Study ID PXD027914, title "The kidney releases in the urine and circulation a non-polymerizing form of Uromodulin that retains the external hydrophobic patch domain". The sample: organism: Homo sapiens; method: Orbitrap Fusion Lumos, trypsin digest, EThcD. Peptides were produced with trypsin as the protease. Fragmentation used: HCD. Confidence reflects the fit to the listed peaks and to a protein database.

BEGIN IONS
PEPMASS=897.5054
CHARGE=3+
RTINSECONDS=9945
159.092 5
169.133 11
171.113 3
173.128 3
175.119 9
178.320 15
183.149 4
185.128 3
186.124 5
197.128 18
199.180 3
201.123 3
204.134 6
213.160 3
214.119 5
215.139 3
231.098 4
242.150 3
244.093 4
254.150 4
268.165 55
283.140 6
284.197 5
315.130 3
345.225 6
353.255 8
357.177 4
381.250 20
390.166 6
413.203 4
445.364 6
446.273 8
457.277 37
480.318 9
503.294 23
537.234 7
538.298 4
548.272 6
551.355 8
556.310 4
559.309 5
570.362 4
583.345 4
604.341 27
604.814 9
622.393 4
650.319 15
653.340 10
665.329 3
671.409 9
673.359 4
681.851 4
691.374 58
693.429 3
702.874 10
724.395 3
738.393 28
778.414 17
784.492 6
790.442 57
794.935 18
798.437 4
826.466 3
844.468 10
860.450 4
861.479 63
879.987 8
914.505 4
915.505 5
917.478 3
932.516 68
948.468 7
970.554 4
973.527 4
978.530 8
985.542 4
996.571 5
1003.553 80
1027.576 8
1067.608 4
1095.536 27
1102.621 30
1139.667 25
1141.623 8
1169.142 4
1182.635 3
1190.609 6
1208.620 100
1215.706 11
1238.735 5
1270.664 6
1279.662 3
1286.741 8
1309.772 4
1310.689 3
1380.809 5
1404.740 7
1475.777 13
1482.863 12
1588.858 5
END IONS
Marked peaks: [(169.133, "int(PV-CO)"), (171.113, "int(VA)"), (173.128, "int(SL-CO)"), (175.119, "y1"), (185.128, "int(AL)"), (197.128, "int(PV)"), (201.123, "int(SL)"), (213.160, "int(LV)"), (214.119, "int(AAA)"), (231.098, "b2"), (242.150, "int(VAA)"), (268.165, "int(PVA)"), (284.197, "int(VAL)"), (345.225, "y3"), (381.250, "int(IPVA)"), (390.166, "int(PYE)"), (413.203, "b4-H2O"), (446.273, "y4"), (480.318, "int(PVALV)"), (503.294, "y5"), (537.234, "int(PYEF)"), (548.272, "b9(2+)"), (551.355, "int(PVALVA)"), (559.309, "b5"), (604.341, "y6"), (604.814, "b10(2+)"), (650.319, "int(PYEFI)"), (653.340, "b11(2+)"), (673.359, "y7-H2O"), (691.374, "y7"), (702.874, "b12(2+)"), (738.393, "b13(2+)"), (790.442, "y8"), (794.935, "b14(2+)"), (844.468, "b15(2+)"), (861.479, "y9"), (879.987, "b16(2+)"), (914.505, "y10-H2O"), (915.505, "b17(2+)"), (932.516, "y10"), (948.468, "b8"), (985.542, "y11-H2O"), (1003.553, "y11"), (1095.536, "b9"), (1102.621, "y12"), (1190.609, "b10-H2O"), (1208.620, "b10"), (1215.706, "y13"), (1286.741, "y14"), (1404.740, "b12"), (1475.777, "b13"), (1482.863, "y16"), (1588.858, "b14")]
Likeliest peptide: TESLKPYEFIPVALVAAAVSTGTGIR
Assignment confidence: 90%
Molecular formula: C123H200N30O37
Share of listed intensity explained: 76%